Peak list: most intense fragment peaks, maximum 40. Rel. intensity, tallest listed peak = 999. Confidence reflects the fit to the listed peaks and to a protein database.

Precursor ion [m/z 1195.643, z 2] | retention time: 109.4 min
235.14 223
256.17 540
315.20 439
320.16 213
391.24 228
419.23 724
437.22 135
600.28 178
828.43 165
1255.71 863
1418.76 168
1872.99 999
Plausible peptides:
1. VGVYVPGGTAAYPSSVLMNVIPAK | fairly confident
PTMs: none
Chemical formula: C110H176N26O31S
Monoisotopic mass: 2389.2716 Da
Explained intensity: 86%
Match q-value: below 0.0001
Protein match: Histidinol dehydrogenase (hisD, Q8DTQ7)
Residues: 124-147
Species: Streptococcus mutans
Measured neutral mass: 2389.271 Da
Annotation: 256.17 is b3, 315.20 is y3, 320.16 is int(GVY), 391.24 is a4, 419.23 is b4, 1255.71 is y12, 1418.76 is y13, 1872.99 is y19

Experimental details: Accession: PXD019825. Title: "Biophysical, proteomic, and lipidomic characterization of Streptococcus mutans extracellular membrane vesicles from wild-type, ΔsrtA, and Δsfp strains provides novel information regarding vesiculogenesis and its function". Origin (species): Streptococcus mutans serotype C. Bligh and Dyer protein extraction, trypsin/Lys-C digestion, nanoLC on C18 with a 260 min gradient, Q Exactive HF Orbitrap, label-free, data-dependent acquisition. The sample was digested using trypsin. The mass spectrometer was Q Exactive HF.